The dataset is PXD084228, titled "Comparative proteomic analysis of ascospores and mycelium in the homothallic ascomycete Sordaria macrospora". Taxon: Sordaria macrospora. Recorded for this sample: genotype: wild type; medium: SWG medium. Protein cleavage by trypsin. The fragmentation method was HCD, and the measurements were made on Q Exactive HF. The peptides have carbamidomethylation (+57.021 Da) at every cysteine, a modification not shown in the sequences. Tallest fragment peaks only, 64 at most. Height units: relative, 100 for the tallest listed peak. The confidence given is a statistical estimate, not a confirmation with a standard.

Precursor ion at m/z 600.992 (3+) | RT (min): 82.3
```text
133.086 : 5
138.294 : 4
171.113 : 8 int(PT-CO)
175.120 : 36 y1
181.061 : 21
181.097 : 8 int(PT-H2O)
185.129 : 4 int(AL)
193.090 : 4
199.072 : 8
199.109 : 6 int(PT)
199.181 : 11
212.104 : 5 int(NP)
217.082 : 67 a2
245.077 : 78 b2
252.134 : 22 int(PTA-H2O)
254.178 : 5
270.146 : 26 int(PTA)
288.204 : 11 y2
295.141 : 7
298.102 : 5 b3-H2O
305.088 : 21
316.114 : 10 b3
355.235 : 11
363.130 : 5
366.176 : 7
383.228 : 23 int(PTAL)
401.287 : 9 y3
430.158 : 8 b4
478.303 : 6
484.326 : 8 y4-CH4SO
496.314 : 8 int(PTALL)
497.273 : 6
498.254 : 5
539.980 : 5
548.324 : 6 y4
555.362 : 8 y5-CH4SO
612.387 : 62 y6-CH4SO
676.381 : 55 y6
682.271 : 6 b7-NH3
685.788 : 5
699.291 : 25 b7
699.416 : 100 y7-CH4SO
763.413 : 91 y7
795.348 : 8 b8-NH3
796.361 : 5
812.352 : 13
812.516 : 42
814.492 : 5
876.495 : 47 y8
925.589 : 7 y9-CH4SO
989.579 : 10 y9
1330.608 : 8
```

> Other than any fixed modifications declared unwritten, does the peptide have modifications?
Yes, the peptide carries oxidation on M14.

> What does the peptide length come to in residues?
The peptide is 17 residues long.

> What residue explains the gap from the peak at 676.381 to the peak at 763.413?
Here the gap is 87.032, a match for serine (S) with its residue mass of 87.032.

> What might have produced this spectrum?
DEANPTALLLSGAM[+15.9949]LLR
Posterior probability: 0.99

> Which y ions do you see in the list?
y1, y2, y3, y4, y6, y7, y8 and y9.

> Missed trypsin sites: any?
No, none.

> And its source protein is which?
Isocitrate dehydrogenase [NAD] subunit 1, mitochondrial (SMACR_01458, A0A8S8ZN47), residues 319 to 335.

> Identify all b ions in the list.
b2, b3, b4 and b7.